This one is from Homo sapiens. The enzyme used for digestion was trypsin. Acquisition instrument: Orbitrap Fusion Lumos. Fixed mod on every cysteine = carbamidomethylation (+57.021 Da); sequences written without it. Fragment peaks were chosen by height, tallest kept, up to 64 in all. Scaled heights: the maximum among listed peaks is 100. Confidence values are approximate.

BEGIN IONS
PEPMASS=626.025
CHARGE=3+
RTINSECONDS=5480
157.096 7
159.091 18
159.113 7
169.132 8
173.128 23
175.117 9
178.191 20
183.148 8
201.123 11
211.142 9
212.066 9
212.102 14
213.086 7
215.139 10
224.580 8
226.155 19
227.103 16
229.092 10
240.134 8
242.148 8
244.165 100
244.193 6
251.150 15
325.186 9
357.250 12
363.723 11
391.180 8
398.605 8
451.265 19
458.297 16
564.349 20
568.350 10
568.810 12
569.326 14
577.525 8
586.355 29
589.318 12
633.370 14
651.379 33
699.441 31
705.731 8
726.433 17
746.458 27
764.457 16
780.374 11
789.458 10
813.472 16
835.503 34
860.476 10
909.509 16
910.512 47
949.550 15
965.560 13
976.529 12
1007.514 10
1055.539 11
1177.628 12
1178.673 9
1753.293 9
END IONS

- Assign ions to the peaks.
  - 173.128: a2
- 183.148: internal LP-CO
- 201.123: b2
- 211.142: internal LP
- 215.139: internal TL
- 226.155: y2-H2O
- 229.092: internal NN
- 242.148: internal LQ
- 244.165: y2
- 251.150: internal IH
- 357.250: y3
- 451.265: b4
- 458.297: y4
- 564.349: b5
- 569.326: y5-NH3
- 586.355: y5
- 589.318: b11^2+
- 633.370: b6-H2O
- 651.379: b6
- 699.441: y6
- 746.458: b7-H2O
- 764.457: b7
- 835.503: b8
- 909.509: y8-H2O
- 949.550: b9
- 1177.628: b11

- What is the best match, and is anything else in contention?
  {"SLIHLSLANNNLQTLPK": 0.99}

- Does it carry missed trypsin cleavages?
  None.

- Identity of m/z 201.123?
  The signal at m/z 201.123 is annotated b2: the first 2 residues (SL), charge 1+.